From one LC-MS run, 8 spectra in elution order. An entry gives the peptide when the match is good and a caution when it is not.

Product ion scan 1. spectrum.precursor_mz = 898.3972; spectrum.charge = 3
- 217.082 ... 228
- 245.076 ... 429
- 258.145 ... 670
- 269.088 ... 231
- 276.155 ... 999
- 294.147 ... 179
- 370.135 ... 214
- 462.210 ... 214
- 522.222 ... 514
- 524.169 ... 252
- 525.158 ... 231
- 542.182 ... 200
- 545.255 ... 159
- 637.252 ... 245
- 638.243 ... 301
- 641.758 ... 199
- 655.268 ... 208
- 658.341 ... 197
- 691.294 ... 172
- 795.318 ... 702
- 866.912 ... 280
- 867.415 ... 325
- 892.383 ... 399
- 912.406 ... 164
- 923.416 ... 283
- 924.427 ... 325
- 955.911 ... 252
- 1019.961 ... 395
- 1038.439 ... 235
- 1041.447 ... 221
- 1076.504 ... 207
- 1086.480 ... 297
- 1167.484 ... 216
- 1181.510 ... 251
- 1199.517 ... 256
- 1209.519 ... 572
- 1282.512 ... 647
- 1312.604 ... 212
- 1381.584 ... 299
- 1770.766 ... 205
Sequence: D[Dehydrated]GNTGDIKEEGTLVDEDKGTDMDEK [favoured, 70%] or DGNTGD[Dehydrated]IKEEGTLVDEDKGTDMDEK [outside chance, 15%]
The doubt is over which residue is modified.
Peak assignments (best match):
- 217.082 ... 228 [int TD]
- 245.076 ... 429 [int DE]
- 258.145 ... 670 [y2-H2O]
- 269.088 ... 231 [b3]
- 276.155 ... 999 [y2]
- 294.147 ... 179 [unknown]
- 370.135 ... 214 [b4]
- 462.210 ... 214 [y8++]
- 522.222 ... 514 [y4]
- 524.169 ... 252 [b6-H2O]
- 525.158 ... 231 [b6-NH3]
- 542.182 ... 200 [b6]
- 545.255 ... 159 [unknown]
- 637.252 ... 245 [y5]
- 638.243 ... 301 [b7-NH3]
- 641.758 ... 199 [y11++]
- 655.268 ... 208 [b7]
- 658.341 ... 197 [unknown]
- 691.294 ... 172 [y12++]
- 795.318 ... 702 [y7]
- 866.912 ... 280 [unknown]
- 867.415 ... 325 [unknown]
- 892.383 ... 399 [unknown]
- 912.406 ... 164 [b9]
- 923.416 ... 283 [y8]
- 924.427 ... 325 [y8 iso1]
- 955.911 ... 252 [y17++]
- 1019.961 ... 395 [y18++]
- 1038.439 ... 235 [y9]
- 1041.447 ... 221 [b10]
- 1076.504 ... 207 [y19++]
- 1086.480 ... 297 [b21++]
- 1167.484 ... 216 [y10]
- 1181.510 ... 251 [b12-H2O]
- 1199.517 ... 256 [b12]
- 1209.519 ... 572 [b23++]
- 1282.512 ... 647 [y11]
- 1312.604 ... 212 [b13]
- 1381.584 ... 299 [y12]
- 1770.766 ... 205 [b17]

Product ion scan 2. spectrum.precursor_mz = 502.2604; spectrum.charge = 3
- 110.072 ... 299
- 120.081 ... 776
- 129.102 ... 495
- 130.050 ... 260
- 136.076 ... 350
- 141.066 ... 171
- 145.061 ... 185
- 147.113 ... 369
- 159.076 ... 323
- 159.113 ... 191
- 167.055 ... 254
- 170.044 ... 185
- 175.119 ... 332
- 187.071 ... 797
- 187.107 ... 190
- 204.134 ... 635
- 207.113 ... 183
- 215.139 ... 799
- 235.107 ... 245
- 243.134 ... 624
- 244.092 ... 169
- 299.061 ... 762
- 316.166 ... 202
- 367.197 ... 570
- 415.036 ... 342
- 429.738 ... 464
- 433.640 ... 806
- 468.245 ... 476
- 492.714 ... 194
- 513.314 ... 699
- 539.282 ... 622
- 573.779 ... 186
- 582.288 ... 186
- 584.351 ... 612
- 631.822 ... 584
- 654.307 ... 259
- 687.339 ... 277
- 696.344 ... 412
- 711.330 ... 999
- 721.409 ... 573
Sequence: IEVW[Trp->Kynurenin]DHHAPQLR [probable, 90%]
Explained intensity: 35%
Peak assignments:
- 110.072 ... 299 [imm(H)]
- 120.081 ... 776 [unknown]
- 129.102 ... 495 [unknown]
- 130.050 ... 260 [unknown]
- 136.076 ... 350 [unknown]
- 141.066 ... 171 [unknown]
- 145.061 ... 185 [unknown]
- 147.113 ... 369 [unknown]
- 159.076 ... 323 [unknown]
- 159.113 ... 191 [unknown]
- 167.055 ... 254 [unknown]
- 170.044 ... 185 [unknown]
- 175.119 ... 332 [y1]
- 187.071 ... 797 [unknown]
- 187.107 ... 190 [unknown]
- 204.134 ... 635 [unknown]
- 207.113 ... 183 [unknown]
- 215.139 ... 799 [a2]
- 235.107 ... 245 [unknown]
- 243.134 ... 624 [b2]
- 244.092 ... 169 [unknown]
- 299.061 ... 762 [unknown]
- 316.166 ... 202 [unknown]
- 367.197 ... 570 [unknown]
- 415.036 ... 342 [unknown]
- 429.738 ... 464 [y7++]
- 433.640 ... 806 [unknown]
- 468.245 ... 476 [unknown]
- 492.714 ... 194 [unknown]
- 513.314 ... 699 [y4]
- 539.282 ... 622 [unknown]
- 573.779 ... 186 [y9-NH3++]
- 582.288 ... 186 [y9++]
- 584.351 ... 612 [y5]
- 631.822 ... 584 [y10++]
- 654.307 ... 259 [unknown]
- 687.339 ... 277 [y11-H2O++]
- 696.344 ... 412 [y11++]
- 711.330 ... 999 [unknown]
- 721.409 ... 573 [y6]

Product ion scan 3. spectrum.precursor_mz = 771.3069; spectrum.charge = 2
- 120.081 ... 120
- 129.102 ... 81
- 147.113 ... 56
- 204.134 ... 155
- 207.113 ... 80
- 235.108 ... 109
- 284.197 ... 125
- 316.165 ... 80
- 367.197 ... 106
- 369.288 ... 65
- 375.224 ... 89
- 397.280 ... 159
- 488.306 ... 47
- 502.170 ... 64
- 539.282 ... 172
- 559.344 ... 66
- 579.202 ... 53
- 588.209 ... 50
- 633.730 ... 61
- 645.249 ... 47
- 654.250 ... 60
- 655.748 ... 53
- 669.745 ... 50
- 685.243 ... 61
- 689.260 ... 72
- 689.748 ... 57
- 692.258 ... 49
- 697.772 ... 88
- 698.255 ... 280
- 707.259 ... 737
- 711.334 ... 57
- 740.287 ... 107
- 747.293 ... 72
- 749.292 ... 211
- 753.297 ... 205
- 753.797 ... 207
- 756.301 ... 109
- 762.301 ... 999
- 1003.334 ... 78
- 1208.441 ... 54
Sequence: FSVSGEGEGDATYGK with a calcium ion in place of two protons (+37.947 Da); the site is not settled [probable, 90%]
Taxon: Aequorea victoria
Peak assignments:
- 120.081 ... 120 [imm(F)]
- 129.102 ... 81 [y1-H2O]
- 147.113 ... 56 [y1]
- 204.134 ... 155 [y2]
- 207.113 ... 80 [a2]
- 235.108 ... 109 [b2]
- 284.197 ... 125 [unknown]
- 316.165 ... 80 [b3-H2O]
- 367.197 ... 106 [y3]
- 369.288 ... 65 [unknown]
- 375.224 ... 89 [unknown]
- 397.280 ... 159 [unknown]
- 488.306 ... 47 [unknown]
- 502.170 ... 64 [unknown]
- 539.282 ... 172 [y5]
- 559.344 ... 66 [unknown]
- 579.202 ... 53 [unknown]
- 588.209 ... 50 [unknown]
- 633.730 ... 61 [unknown]
- 645.249 ... 47 [y13-H2O++]
- 654.250 ... 60 [y13++]
- 655.748 ... 53 [unknown]
- 669.745 ... 50 [unknown]
- 685.243 ... 61 [unknown]
- 689.260 ... 72 [y14-NH3++]
- 689.748 ... 57 [unknown]
- 692.258 ... 49 [unknown]
- 697.772 ... 88 [y14++]
- 698.255 ... 280 [unknown]
- 707.259 ... 737 [unknown]
- 711.334 ... 57 [y7]
- 740.287 ... 107 [unknown]
- 747.293 ... 72 [unknown]
- 749.292 ... 211 [unknown]
- 753.297 ... 205 [unknown]
- 753.797 ... 207 [unknown]
- 756.301 ... 109 [unknown]
- 762.301 ... 999 [precursor-H2O++]
- 1003.334 ... 78 [b10]
- 1208.441 ... 54 [y12]

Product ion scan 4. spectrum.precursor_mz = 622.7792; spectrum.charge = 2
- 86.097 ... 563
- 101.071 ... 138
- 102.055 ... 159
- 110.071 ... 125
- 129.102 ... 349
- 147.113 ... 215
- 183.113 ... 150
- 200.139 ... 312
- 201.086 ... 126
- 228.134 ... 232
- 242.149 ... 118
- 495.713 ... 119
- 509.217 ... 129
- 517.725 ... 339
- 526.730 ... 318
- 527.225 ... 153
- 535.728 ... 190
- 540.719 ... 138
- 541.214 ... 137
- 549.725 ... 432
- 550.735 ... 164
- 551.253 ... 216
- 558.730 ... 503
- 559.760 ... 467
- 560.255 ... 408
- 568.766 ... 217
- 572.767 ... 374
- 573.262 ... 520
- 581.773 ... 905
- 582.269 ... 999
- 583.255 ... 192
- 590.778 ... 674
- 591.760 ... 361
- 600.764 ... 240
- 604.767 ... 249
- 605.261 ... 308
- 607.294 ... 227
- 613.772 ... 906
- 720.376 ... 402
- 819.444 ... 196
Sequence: unknown

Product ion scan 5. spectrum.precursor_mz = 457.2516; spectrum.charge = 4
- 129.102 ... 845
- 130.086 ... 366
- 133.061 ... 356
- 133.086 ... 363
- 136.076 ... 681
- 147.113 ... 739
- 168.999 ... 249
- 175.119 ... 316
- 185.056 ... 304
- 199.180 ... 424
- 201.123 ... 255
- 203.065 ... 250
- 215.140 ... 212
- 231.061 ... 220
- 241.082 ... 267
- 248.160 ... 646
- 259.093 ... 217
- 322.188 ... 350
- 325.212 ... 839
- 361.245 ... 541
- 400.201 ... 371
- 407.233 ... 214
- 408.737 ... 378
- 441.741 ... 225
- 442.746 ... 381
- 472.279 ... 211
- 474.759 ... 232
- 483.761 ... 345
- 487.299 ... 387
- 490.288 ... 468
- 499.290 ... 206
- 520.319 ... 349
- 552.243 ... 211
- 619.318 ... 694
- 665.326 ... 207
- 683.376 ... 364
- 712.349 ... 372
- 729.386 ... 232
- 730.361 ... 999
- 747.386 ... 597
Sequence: K[Hex]SSIKM[Oxidation]IIQEELTK [uncertain, 45%] or KSSIK[Hex]M[Oxidation]IIQEELTK [uncertain, 40%]
The doubt is over which residue is modified.
Peak assignments (best match):
- 129.102 ... 845 [y1-H2O]
- 130.086 ... 366 [y1-NH3]
- 133.061 ... 356 [unknown]
- 133.086 ... 363 [unknown]
- 136.076 ... 681 [unknown]
- 147.113 ... 739 [y1]
- 168.999 ... 249 [unknown]
- 175.119 ... 316 [unknown]
- 185.056 ... 304 [unknown]
- 199.180 ... 424 [unknown]
- 201.123 ... 255 [unknown]
- 203.065 ... 250 [unknown]
- 215.140 ... 212 [unknown]
- 231.061 ... 220 [unknown]
- 241.082 ... 267 [unknown]
- 248.160 ... 646 [y2]
- 259.093 ... 217 [unknown]
- 322.188 ... 350 [unknown]
- 325.212 ... 839 [unknown]
- 361.245 ... 541 [y3]
- 400.201 ... 371 [unknown]
- 407.233 ... 214 [unknown]
- 408.737 ... 378 [unknown]
- 441.741 ... 225 [unknown]
- 442.746 ... 381 [unknown]
- 472.279 ... 211 [y4-H2O]
- 474.759 ... 232 [b7-H2O++]
- 483.761 ... 345 [b7++]
- 487.299 ... 387 [unknown]
- 490.288 ... 468 [y4]
- 499.290 ... 206 [unknown]
- 520.319 ... 349 [unknown]
- 552.243 ... 211 [unknown]
- 619.318 ... 694 [unknown]
- 665.326 ... 207 [unknown]
- 683.376 ... 364 [unknown]
- 712.349 ... 372 [unknown]
- 729.386 ... 232 [y6-H2O]
- 730.361 ... 999 [y6-NH3]
- 747.386 ... 597 [y6]

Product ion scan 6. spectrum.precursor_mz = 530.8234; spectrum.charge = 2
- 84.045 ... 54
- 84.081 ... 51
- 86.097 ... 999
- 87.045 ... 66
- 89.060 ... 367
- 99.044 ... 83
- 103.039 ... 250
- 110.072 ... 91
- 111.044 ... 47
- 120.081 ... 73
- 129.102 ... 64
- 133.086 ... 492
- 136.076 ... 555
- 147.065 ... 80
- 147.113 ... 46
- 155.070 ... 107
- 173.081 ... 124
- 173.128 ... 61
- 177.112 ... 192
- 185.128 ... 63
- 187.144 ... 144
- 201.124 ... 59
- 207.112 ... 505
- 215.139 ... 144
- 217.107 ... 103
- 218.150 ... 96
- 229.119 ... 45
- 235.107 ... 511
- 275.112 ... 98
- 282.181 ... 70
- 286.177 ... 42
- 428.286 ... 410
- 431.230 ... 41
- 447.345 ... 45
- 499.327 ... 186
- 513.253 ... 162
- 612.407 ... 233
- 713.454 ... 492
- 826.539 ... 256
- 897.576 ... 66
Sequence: YAITLAPIAK [secure, 99%]
Explained intensity: 66%
Taxon: Arabidopsis thaliana
Peak assignments:
- 84.045 ... 54 [unknown]
- 84.081 ... 51 [imm(K-NH3)]
- 86.097 ... 999 [imm(L/I)]
- 87.045 ... 66 [unknown]
- 89.060 ... 367 [unknown]
- 99.044 ... 83 [unknown]
- 103.039 ... 250 [unknown]
- 110.072 ... 91 [unknown]
- 111.044 ... 47 [unknown]
- 120.081 ... 73 [unknown]
- 129.102 ... 64 [y1-H2O]
- 133.086 ... 492 [unknown]
- 136.076 ... 555 [imm(Y)]
- 147.065 ... 80 [unknown]
- 147.113 ... 46 [y1]
- 155.070 ... 107 [unknown]
- 173.081 ... 124 [unknown]
- 173.128 ... 61 [unknown]
- 177.112 ... 192 [unknown]
- 185.128 ... 63 [int AI]
- 187.144 ... 144 [int IT-CO]
- 201.124 ... 59 [y2-NH3]
- 207.112 ... 505 [a2]
- 215.139 ... 144 [int IT]
- 217.107 ... 103 [unknown]
- 218.150 ... 96 [y2]
- 229.119 ... 45 [unknown]
- 235.107 ... 511 [b2]
- 275.112 ... 98 [unknown]
- 282.181 ... 70 [int LAP]
- 286.177 ... 42 [int AIT]
- 428.286 ... 410 [y4]
- 431.230 ... 41 [b4-H2O]
- 447.345 ... 45 [unknown]
- 499.327 ... 186 [y5]
- 513.253 ... 162 [unknown]
- 612.407 ... 233 [y6]
- 713.454 ... 492 [y7]
- 826.539 ... 256 [y8]
- 897.576 ... 66 [y9]

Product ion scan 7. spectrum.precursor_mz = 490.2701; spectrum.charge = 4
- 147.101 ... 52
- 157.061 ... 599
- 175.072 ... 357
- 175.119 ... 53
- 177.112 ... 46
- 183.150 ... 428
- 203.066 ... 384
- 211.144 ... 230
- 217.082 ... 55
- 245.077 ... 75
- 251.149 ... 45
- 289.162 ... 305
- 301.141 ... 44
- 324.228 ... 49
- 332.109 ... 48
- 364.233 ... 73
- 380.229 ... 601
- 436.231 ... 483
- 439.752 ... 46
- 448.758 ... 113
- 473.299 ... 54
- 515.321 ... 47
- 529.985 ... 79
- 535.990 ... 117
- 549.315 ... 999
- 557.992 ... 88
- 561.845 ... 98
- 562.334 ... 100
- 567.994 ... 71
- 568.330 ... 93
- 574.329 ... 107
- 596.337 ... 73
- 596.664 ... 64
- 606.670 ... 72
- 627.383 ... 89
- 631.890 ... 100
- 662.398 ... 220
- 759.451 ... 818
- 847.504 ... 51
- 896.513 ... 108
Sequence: SDETLK[Hex]LLHPILFGGR [favoured, 80%]
Peak assignments:
- 147.101 ... 52 [unknown]
- 157.061 ... 599 [unknown]
- 175.072 ... 357 [a2]
- 175.119 ... 53 [y1]
- 177.112 ... 46 [unknown]
- 183.150 ... 428 [int PI-CO]
- 203.066 ... 384 [b2]
- 211.144 ... 230 [int PI]
- 217.082 ... 55 [int DE-CO]
- 245.077 ... 75 [int DE]
- 251.149 ... 45 [int LH]
- 289.162 ... 305 [y3]
- 301.141 ... 44 [unknown]
- 324.228 ... 49 [int PIL]
- 332.109 ... 48 [b3]
- 364.233 ... 73 [int LLH]
- 380.229 ... 601 [y7++]
- 436.231 ... 483 [y4]
- 439.752 ... 46 [y14++++]
- 448.758 ... 113 [y8++]
- 473.299 ... 54 [unknown]
- 515.321 ... 47 [unknown]
- 529.985 ... 79 [unknown]
- 535.990 ... 117 [unknown]
- 549.315 ... 999 [y5]
- 557.992 ... 88 [unknown]
- 561.845 ... 98 [y10++]
- 562.334 ... 100 [unknown]
- 567.994 ... 71 [unknown]
- 568.330 ... 93 [unknown]
- 574.329 ... 107 [unknown]
- 596.337 ... 73 [unknown]
- 596.664 ... 64 [unknown]
- 606.670 ... 72 [unknown]
- 627.383 ... 89 [unknown]
- 631.890 ... 100 [unknown]
- 662.398 ... 220 [y6]
- 759.451 ... 818 [y7]
- 847.504 ... 51 [unknown]
- 896.513 ... 108 [y8]

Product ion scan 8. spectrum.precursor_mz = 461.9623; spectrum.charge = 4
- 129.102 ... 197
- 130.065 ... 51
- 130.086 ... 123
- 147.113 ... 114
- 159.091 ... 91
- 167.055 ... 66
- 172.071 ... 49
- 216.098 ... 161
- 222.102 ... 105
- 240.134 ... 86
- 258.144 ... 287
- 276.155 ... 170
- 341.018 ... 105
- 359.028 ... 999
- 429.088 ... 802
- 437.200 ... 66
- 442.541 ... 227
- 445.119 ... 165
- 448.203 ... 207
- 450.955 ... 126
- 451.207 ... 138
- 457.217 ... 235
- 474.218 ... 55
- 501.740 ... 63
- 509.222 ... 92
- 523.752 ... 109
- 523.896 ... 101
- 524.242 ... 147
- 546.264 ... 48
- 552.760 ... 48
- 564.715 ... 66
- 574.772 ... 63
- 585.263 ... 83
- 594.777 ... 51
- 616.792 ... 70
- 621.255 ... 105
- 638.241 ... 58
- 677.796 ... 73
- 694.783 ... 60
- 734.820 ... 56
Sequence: not identified

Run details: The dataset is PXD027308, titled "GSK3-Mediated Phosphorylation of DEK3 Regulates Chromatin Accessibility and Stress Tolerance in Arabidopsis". Biological source: Arabidopsis thaliana. The study asks how GSK3 (ASKβ/AtSK31)-mediated phosphorylation of the chromatin protein DEK3 at T313 changes nuclear DEK3 protein complexes in Arabidopsis. GFP immunoprecipitations from cross-linked nuclear extracts of seedlings expressing wild-type DEK3-GFP, phospho-null T313A or phospho-mimic T313D DEK3-GFP were compared with untagged Col-0 controls, in three batches. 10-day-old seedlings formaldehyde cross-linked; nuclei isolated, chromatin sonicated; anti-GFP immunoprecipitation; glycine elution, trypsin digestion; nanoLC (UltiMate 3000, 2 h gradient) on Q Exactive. Enzyme: trypsin. The measurements used Q Exactive as the mass spectrometer and HCD for fragmentation.